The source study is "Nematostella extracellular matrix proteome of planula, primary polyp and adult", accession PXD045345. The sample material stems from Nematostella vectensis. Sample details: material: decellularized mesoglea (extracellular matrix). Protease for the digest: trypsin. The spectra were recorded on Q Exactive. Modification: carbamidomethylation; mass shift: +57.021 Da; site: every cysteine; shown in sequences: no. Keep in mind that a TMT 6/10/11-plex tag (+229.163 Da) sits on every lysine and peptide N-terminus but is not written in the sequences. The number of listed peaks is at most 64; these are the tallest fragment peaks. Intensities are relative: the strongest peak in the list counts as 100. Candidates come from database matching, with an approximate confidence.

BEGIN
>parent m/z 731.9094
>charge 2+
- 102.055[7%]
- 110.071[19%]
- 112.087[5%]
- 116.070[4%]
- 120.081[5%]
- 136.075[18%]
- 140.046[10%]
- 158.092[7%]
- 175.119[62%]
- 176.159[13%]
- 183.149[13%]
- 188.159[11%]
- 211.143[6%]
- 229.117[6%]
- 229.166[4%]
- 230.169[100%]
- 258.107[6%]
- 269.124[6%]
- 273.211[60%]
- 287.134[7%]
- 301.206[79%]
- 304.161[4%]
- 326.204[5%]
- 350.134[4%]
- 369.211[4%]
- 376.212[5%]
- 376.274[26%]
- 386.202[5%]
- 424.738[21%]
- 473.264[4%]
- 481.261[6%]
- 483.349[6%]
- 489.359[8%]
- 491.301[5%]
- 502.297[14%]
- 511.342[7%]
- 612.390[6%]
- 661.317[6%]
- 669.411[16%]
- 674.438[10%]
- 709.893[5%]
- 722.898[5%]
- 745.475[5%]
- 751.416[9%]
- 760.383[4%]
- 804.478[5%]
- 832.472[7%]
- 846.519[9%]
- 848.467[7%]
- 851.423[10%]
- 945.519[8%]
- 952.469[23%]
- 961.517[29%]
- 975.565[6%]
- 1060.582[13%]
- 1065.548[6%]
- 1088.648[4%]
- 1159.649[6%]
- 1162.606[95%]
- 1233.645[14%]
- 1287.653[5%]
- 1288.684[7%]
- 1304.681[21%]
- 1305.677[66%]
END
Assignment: APITGYEVVER
Chance of being right: 0.99
Modifications: only the fixed ones
Calculated mass: 1461.8030 Da
Precursor error: +0.8 ppm
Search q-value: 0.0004
Protein: Sorting nexin-16 (NEMVEDRAFT_v1g239374, A7RMI1)
Position in protein: 65-75
Neutral mass: 1461.804 Da
Order not fixed by the main ion series: none
Fragment annotation: imm. E at 102.055, imm. R-NH3 at 112.087, imm. Y at 136.075, y1-NH3 at 158.092, y1 at 175.119, int(PI-CO) at 183.149, int(PI) at 211.143, int(EV) at 229.117, tag ion at 230.169, a1 at 273.211, y2-NH3 at 287.134, b1 at 301.206, y2 at 304.161, int(GYE) at 350.134, int(PITG) at 369.211, y3-NH3 at 386.202, a3 at 483.349, y4 at 502.297, b3 at 511.342, b4 at 612.390, int(PITGYE) at 661.317, b5 at 669.411, parent-H2O++ at 722.898, a6 at 804.478, b6 at 832.472, y7 at 851.423, y8 at 952.469, b7 at 961.517, b8 at 1060.582, y9 at 1065.548, b9 at 1159.649, y10 at 1162.606, b10 at 1288.684